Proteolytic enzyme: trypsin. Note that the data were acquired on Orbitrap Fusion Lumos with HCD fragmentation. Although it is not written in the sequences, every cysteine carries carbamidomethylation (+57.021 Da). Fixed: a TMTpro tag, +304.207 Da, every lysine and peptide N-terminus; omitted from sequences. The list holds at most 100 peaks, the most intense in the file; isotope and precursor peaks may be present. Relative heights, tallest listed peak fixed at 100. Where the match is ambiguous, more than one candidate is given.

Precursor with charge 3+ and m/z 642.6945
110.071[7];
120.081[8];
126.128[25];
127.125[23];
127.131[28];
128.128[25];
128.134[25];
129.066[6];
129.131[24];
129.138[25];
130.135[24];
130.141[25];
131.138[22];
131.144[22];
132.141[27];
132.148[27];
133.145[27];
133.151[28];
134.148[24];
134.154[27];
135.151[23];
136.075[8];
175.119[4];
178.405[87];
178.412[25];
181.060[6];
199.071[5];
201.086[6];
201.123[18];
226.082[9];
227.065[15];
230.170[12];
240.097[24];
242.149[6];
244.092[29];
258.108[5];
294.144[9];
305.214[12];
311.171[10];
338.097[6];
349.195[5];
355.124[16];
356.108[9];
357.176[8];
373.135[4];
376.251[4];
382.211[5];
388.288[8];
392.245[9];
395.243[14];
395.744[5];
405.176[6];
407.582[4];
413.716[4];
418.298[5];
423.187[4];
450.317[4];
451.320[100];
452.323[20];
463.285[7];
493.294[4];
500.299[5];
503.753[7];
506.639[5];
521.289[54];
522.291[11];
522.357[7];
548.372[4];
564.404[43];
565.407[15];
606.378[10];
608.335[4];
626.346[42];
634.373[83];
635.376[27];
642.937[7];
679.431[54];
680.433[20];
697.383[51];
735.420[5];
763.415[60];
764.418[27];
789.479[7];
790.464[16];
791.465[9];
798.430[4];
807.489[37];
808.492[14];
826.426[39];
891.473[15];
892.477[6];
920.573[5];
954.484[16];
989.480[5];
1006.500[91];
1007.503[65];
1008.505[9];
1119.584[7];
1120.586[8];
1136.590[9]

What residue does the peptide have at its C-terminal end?
K (lysine).

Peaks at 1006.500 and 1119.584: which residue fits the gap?
The difference is 113.084, which corresponds to leucine or isoleucine (L/I), residue mass 113.084.

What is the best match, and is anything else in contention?
SEIEQDIQDLK
Probability: 0.99

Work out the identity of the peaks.
y_1 = 451.320, y_2 = 564.404, y_3 = 679.431, y_4 = 807.489, y_5 = 920.573, b_1 = 392.245, b_2 = 521.289, b_3 = 634.373, b_4 = 763.415, b_5 = 891.473, b_6 = 1006.500, b_7 = 1119.584, y_4-H2O = 789.479, y_4-NH3 = 790.464, y_4-H2O++ = 395.243, b_6-NH3 = 989.480, a_2 = 493.294, a_3 = 606.378, a_4 = 735.420, internal EQ-H2O = 240.097, internal IQ = 242.149, internal QD = 244.092, internal EQ = 258.108, internal EQD-H2O = 355.124, internal QDI = 357.176, internal EQD = 373.135, tag ion = 305.214, reporter ion = 126.128, reporter ion = 127.125, reporter ion = 127.131, reporter ion = 128.128, reporter ion = 128.134, reporter ion = 129.131, reporter ion = 129.138, reporter ion = 130.135, reporter ion = 130.141, reporter ion = 131.138, reporter ion = 131.144, reporter ion = 132.141, reporter ion = 132.148, reporter ion = 133.145, reporter ion = 133.151, reporter ion = 134.148, reporter ion = 134.154, reporter ion = 135.151, y_4-H2O++ iso1 = 395.744, y_1 iso1 = 452.323, b_2 iso1 = 522.291, y_2 iso1 = 565.407, b_3 iso1 = 635.376, y_3 iso1 = 680.433, b_4 iso1 = 764.418, y_4-NH3 iso1 = 791.465, y_4 iso1 = 808.492, b_5 iso1 = 892.477, b_6 iso1 = 1007.503, b_6 iso2 = 1008.505, b_7 iso1 = 1120.586

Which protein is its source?
Ubiquitin carboxyl-terminal hydrolase 28 (USP28, Q96RU2), residues 550 to 560.

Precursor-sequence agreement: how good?
Calculated m/z: 642.6940; error: +0.7 ppm.